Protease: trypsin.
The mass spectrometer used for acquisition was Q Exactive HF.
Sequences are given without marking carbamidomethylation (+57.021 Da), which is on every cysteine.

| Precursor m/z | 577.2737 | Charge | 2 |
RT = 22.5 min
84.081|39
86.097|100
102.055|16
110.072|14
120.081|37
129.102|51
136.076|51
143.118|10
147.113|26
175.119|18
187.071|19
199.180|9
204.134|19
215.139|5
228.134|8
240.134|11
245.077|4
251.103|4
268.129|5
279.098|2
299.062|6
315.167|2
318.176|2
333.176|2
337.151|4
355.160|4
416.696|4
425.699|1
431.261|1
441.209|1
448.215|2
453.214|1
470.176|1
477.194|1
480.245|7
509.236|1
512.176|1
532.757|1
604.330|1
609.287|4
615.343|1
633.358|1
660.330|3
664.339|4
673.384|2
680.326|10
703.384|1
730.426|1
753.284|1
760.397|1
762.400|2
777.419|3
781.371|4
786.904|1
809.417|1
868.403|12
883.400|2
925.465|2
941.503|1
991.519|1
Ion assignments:
* 129.102 = y1-H2O
* 84.081 = immonium K-NH3
* 120.081 = immonium F
* 147.113 = y1
* 187.071 = b2
* 204.134 = y2
* 102.055 = a1
* 868.403 = y8
* 680.326 = y6
* 480.245 = y4
* 268.129 = b3-H2O
* 781.371 = y7
* 609.287 = y5
* 355.160 = b4-H2O
* 333.176 = y3
* 315.167 = y3-H2O
* 425.699 = y8-H2O++
Leading candidate: EGVSTAEFEGK [high]
Mods: none | Formula: C49H76N12O20 | Matched intensity: 47% | Backbone bonds with an ion: 9 of 10 | Residues the ladder does not order: E1-G2